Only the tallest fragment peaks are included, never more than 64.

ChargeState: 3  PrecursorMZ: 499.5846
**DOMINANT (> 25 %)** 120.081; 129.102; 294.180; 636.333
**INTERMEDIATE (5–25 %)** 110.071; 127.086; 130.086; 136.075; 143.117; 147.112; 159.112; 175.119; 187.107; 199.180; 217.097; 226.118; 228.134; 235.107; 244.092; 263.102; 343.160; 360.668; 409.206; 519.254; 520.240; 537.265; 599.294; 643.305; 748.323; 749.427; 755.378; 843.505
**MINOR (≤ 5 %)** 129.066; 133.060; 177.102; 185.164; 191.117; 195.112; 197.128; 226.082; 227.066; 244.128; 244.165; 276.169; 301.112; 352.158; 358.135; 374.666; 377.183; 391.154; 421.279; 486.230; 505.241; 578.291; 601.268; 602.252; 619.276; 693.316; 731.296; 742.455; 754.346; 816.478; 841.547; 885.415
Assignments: immonium F 120.081, y1-H2O 129.102, y1-NH3 130.086, y1 147.112, internal NE-H2O 226.082, internal VQ 228.134, a2 235.107, internal NE 244.092, internal DK 244.128, b2 263.102, y2-H2O 276.169, y2 294.180, internal VQD 343.160, internal NNE 358.135, b6^2+ 374.666, y3 409.206, internal KNNE 486.230, b4 505.241, y4-H2O 519.254, y4-NH3 520.240, y4 537.265, b5-H2O 601.268, b5-NH3 602.252, b5 619.276, y5 636.333, b6-NH3 731.296, b6 748.323
Interpretation: FDKNNEIVQDFK
ID confidence: near certain, 99%
Competing matches: none close
Modifications: none; Molecular formula: C67H101N17O22; Error: +0.8 ppm; Share of listed intensity explained: 64%; Source protein: GLNA, glutamine synthase (GLNA, B7G6Q6); Protein positions: 114-125; Organism: Phaeodactylum tricornutum; Measured neutral mass: 1495.732 Da; Order not fixed by the main ion series: F1-D2, K3-N4

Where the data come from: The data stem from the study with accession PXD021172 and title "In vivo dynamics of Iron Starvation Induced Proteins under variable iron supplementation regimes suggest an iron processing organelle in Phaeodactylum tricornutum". Biological source: Phaeodactylum tricornutum. Conditions of this sample: material: cells. The digesting enzyme was trypsin. Data acquired on Q Exactive Plus.